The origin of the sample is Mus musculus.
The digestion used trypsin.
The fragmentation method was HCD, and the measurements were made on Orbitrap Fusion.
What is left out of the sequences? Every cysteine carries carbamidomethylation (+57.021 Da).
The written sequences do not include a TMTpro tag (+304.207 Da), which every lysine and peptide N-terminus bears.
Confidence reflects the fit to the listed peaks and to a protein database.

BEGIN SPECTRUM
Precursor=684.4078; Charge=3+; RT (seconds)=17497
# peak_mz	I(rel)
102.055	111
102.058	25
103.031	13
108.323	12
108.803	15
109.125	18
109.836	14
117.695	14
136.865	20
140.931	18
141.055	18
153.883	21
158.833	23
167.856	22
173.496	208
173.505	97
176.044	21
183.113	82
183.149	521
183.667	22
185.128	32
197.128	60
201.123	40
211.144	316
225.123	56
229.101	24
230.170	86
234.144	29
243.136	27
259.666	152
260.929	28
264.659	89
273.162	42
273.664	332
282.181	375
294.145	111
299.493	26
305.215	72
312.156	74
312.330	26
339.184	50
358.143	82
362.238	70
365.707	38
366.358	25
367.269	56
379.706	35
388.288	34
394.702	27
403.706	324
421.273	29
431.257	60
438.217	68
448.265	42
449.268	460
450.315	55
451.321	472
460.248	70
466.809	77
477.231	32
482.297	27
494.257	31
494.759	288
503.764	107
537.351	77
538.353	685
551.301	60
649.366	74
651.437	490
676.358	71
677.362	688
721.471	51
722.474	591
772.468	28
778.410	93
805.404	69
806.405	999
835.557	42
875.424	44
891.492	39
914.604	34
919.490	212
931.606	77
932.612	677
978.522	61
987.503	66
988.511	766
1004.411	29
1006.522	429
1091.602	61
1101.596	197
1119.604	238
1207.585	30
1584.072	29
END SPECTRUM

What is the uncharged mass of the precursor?
Neutral mass = 3 × (m/z − 1.00728) = 2050.202 Da.

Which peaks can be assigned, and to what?
451.321 (y1 +K) | 538.353 (y2 +S) | 651.437 (y3 +L) | 722.474 (y4 +A) | 835.557 (y5 +I) | 932.612 (y6 +P) | 466.809 (y6²⁺) | 362.238 (b1 +G) | 449.268 (b2 +S) | 677.362 (b4 +PM) | 806.405 (b5 +E) | 919.490 (b6 +I) | 1006.522 (b7 +S) | 1119.604 (b8 +L) | 914.604 (y6-H2O) | 431.257 (b2-H2O) | 988.511 (b7-H2O) | 1101.596 (b8-H2O) | 421.273 (a2) | 649.366 (a4) | 778.410 (a5) | 891.492 (a6) | 978.522 (a7) | 183.113 (int. IS-H2O) | 183.149 (int. LP-CO) | 185.128 (int. IA) | 201.123 (int. IS) | 211.144 (int. LP) | 225.123 (int. EI-H2O) | 229.101 (int. PM) | 243.136 (int. EI) | 282.181 (int. PIA) | 358.143 (int. PME) | 482.297 (int. PIALS) | 102.055 (imm(E)) | 305.215 (intact tag)

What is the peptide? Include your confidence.
GSPMEISLPIALSK
Estimated confidence: near certain, 99%